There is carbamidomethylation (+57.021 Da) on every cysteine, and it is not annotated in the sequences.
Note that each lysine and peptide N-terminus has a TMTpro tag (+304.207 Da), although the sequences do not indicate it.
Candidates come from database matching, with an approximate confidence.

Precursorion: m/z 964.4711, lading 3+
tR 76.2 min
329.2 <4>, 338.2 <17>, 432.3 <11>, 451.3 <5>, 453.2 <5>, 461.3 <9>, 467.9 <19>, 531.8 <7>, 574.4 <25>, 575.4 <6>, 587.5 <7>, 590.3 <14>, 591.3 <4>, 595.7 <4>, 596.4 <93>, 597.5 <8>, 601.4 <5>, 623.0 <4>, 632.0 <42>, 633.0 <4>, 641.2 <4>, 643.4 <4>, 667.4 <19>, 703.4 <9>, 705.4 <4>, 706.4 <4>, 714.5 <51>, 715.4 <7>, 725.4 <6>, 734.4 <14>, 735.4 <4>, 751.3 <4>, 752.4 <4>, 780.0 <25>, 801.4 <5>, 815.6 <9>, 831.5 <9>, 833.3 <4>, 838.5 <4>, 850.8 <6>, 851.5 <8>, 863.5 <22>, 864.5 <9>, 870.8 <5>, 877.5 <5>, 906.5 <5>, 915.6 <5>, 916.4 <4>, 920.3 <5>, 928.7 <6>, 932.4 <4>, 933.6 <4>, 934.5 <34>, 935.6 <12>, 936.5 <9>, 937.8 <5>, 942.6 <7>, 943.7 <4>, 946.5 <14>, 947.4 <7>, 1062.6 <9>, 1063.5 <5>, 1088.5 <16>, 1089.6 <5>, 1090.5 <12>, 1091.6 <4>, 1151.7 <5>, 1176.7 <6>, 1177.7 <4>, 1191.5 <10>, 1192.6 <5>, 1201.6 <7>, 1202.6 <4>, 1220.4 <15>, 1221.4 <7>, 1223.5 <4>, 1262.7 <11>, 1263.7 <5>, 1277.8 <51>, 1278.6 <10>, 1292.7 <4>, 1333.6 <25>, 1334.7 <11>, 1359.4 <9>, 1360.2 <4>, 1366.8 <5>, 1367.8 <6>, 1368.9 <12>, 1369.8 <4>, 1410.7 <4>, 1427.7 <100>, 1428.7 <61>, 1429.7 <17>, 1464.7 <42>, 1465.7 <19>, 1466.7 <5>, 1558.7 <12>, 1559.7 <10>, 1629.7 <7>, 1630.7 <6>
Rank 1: GVLCEAQEAAMPEIQEQIHDYR (firm, 99%)
Modifications: only the fixed ones; Formula: C117[13C]7H196N32[15N]2O41S2; Calculated monoisotopic mass: 2890.3914 Da; Error: +0.0 ppm; Share of listed intensity explained: 76%; Cleavages seen: 18 of 21; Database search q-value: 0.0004; Taxon: Homo sapiens
What each peak is: 338.2 (y2+); 453.2 (y3+); 590.3 (y4+); 703.4 (y5+); 831.5 (y6+); 1088.5 (y8+); 1201.6 (y9+); 1427.7 (y11+); 714.5 (y11++); 1558.7 (y12+); 780.0 (y12++); 1629.7 (y13+); 815.6 (y13++); 915.6 (y15++); 461.3 (b2+); 574.4 (b3+); 734.4 (b4+); 863.5 (b5+); 432.3 (b5++); 934.5 (b6+); 467.9 (b6++); 1062.6 (b7+); 1191.5 (b8+); 596.4 (b8++); 1262.7 (b9+); 632.0 (b9++); 1333.6 (b10+); 667.4 (b10++); 1464.7 (b11+); 1151.7 (b18++); 1220.4 (b19++); 1277.8 (b20++); 1359.4 (b21++); 1410.7 (y11-NH3+); 575.4 (b3+ isotope); 591.3 (y4+ isotope); 735.4 (b4+ isotope); 864.5 (b5+ isotope); 935.6 (b6+ isotope); 1063.5 (b7+ isotope); 1089.6 (y8+ isotope); 1192.6 (b8+ isotope); 1202.6 (y9+ isotope); 1263.7 (b9+ isotope); 1334.7 (b10+ isotope); 1428.7 (y11+ isotope); 1465.7 (b11+ isotope); 1559.7 (y12+ isotope); 1630.7 (y13+ isotope)

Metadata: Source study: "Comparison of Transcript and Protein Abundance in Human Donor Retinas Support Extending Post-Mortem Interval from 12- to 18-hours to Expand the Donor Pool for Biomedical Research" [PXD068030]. Derived from Homo sapiens. Sample conditions: material: retina (macular punch inferior to fovea); mixed in multiplex: post-mortem interval 12 h and 18 h, 7 donors; fraction: high pH fraction 20% acetonitrile. Protease: trypsin. Instrument and fragmentation method: Orbitrap Eclipse, CID. Fragment m/z values are accurate only to about 0.5.